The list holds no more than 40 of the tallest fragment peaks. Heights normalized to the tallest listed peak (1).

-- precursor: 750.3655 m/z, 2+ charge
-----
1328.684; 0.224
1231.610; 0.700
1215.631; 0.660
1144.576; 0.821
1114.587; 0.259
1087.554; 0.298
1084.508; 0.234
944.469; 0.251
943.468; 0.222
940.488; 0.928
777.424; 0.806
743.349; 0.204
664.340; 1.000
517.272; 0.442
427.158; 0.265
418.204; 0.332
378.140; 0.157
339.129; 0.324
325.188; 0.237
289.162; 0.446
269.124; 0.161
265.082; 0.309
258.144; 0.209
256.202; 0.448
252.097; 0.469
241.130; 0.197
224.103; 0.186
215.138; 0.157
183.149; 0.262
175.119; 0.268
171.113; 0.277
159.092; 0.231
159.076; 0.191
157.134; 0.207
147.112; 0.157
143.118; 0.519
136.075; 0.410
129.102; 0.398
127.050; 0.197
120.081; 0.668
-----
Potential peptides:
1) (+57.02)-NPSGFYLFVEGGR 0.50
2) other 0.50
Observed mass: 1498.716 Da
Explained peaks:
* 120.081 = immonium F
* 136.075 = immonium Y
* 175.119 = y1
* 241.130 = a2
* 252.097 = b2-NH3
* 269.124 = b2
* 289.162 = y3
* 339.129 = b3-NH3
* 418.204 = y4
* 517.272 = y5
* 664.340 = y6
* 777.424 = y7
* 940.488 = y8
* 1087.554 = y9
* 1144.576 = y10
* 1231.610 = y11

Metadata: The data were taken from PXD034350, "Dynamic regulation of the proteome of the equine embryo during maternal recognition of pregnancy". Organism(s): Equus caballus. Embryo samples concentrated on 10K Amicon filters, short SDS-PAGE, in-gel reduction, alkylation, LysC and trypsin digestion; nano-LC on a 50 cm C18 EasySpray column coupled to a Q Exactive HF-X, data-dependent acquisition, MaxQuant analysis. Sample details: material: embryo (conceptus). Proteolysis: trypsin. Which fragmentation method? HCD.